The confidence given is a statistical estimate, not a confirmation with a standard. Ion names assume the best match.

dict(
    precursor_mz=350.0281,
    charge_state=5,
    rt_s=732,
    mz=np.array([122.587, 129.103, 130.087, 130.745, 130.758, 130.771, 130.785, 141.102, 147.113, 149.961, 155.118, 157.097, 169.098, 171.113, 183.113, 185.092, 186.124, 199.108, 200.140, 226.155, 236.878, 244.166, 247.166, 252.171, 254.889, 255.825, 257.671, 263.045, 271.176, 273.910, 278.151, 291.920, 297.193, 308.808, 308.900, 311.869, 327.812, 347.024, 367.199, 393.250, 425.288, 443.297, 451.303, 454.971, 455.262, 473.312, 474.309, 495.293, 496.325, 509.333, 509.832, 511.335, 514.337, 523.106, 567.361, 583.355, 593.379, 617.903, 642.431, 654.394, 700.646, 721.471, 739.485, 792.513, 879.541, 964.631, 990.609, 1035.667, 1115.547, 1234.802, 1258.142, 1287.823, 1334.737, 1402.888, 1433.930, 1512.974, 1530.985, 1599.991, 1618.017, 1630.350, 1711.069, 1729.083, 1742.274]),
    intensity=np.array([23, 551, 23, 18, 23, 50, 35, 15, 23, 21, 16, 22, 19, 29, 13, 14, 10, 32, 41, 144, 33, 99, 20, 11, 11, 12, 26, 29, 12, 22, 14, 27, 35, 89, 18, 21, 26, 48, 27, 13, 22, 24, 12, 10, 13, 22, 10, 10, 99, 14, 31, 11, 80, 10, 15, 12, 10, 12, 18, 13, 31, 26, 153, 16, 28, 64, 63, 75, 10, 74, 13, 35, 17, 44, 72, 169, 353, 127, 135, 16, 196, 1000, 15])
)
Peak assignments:
y1 +K 147.113
y2 +P 244.166
y2^2 122.587
y4 +AK 443.297
y5 +A 514.337
y5^2 257.671
y6 +K 642.431
y7 +P 739.485
y7^3 247.166
y9 +PK 964.631
y10 +A 1035.667
y12 +AK 1234.802
y12^2 617.903
y13^3 +K 454.971
y14 +A 1433.930
y15 +P 1530.985
y16 +S 1618.017
b3^2 +KSP 157.097
b6 +AKA 583.355
b9 +KAP 879.541
b16 1599.991
y1-18 129.103
y1-17 130.087
y2-18 226.155
y4-18 425.288
y9-17^2 474.309
b2-17 199.108
b4-17 367.199
b5-17 495.293
b10-17 990.609
internal AKA 271.176
internal PAK 297.193
internal PKPK 451.303
internal PAKAK 496.325
internal PAKAKA 567.361
internal PKPKAA 593.379
Possible identities:
1. KSPAKAKAPKPKAAKPK (firm, 99%)
Modifications: none
Chemical formula: C80H144N24O19
Calculated mass: 1745.1040 Da
Mass error: +0.1 ppm
Bond coverage: 15 of 16
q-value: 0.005
From protein: Histone H1.3 (H1-3, P16402)
Location: 188-204
Species: Homo sapiens
Precursor neutral mass: 1745.104 Da
Residues whose order the peaks leave open: A14-K15

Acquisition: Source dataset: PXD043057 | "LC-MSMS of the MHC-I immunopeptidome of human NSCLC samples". Origin (species): Homo sapiens. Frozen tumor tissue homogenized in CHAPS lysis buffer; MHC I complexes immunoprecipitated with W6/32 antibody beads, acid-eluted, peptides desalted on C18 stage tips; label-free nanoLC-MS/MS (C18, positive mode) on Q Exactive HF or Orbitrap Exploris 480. No protease step here; the peptides were measured undigested.